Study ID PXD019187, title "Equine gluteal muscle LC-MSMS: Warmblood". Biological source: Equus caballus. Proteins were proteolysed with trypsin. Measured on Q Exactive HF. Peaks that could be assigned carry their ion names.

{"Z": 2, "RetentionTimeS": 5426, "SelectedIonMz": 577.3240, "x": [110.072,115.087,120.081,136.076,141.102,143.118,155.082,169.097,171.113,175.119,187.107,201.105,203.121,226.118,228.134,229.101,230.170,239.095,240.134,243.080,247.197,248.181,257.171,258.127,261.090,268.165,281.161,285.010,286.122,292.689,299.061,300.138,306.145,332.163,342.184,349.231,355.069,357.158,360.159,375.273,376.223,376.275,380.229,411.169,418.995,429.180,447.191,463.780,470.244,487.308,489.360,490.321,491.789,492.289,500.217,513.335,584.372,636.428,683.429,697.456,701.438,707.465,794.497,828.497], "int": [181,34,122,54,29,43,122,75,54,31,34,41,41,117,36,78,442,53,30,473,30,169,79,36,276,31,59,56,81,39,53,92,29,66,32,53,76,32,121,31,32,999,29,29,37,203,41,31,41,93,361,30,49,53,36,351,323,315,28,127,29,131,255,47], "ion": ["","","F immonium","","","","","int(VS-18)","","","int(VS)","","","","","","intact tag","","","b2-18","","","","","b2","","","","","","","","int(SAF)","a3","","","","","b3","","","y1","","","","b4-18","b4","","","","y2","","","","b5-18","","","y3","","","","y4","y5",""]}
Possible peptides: {"[Acetyl]-SMVSAFLK[TMT6plex]": "almost certain, 99%"}
PTMs: acetylation on the N-terminus and a TMT 6/10/11-plex tag on K8
Elemental formula: C50[13C]4H89N10[15N]O14S
Calculated mass: 1152.6416 Da
Precursor mass error: -7.0 ppm
Explained intensity: 55%
Bond coverage: 6 of 7
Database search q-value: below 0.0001
Species: Equus caballus
Neutral mass: 1152.633 Da
Residues whose order the peaks leave open: S1-M2